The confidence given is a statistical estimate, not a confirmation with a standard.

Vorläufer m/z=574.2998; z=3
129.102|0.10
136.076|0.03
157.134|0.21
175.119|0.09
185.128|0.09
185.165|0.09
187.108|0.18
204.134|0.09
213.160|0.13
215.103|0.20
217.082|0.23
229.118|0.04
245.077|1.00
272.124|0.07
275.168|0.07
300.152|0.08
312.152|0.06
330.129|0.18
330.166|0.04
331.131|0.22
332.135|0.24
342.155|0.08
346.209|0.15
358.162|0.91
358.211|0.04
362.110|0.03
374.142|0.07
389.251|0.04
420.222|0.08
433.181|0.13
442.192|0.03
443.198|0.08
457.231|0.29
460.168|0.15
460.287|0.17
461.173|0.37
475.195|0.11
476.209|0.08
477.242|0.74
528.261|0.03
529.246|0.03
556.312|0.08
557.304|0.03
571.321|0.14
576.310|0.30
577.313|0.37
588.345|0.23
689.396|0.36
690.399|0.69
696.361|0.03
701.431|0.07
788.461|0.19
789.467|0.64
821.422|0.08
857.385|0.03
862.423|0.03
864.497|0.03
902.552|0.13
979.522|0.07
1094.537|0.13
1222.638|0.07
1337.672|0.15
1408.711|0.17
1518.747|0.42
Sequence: ALQAN[Deamidated]KDDYLQALTR (0.95)
Modified residues: deamidation on N5 | Chemical formula: C74H121N21O26 | Calculated monoisotopic mass: 1719.8792 Da | Matched intensity: 19% | Bond coverage: 12 of 14 | Protein match: Ribosome biogenesis regulatory protein (LOC113492118, A0A7E5VAD0) | Species: Trichoplusia ni
Ions assigned:
175.119 y1
389.251 y3
460.287 y4
588.345 y5
701.431 y6
864.497 y7
979.522 y8
1094.537 y9
1222.638 y10
1337.672 y11
1408.711 y12
185.128 b2
857.385 b8
571.321 y5-NH3
1518.747 y13-H2O
157.134 a2
136.076 imm Y

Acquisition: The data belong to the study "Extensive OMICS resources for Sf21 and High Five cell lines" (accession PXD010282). Species listed for the study: Spodoptera frugiperda and Trichoplusia ni. Experimental condition: strain: High Five; material: cells; extract: tryptic peptides, high pH reversed-phase prefractionated; method: MaxQuant Andromeda peak list, HCD FTMS. The proteins underwent trypsin digestion. These are deconvoluted peaks, so an ion of higher charge, the precursor included, can appear at its 1+ m/z.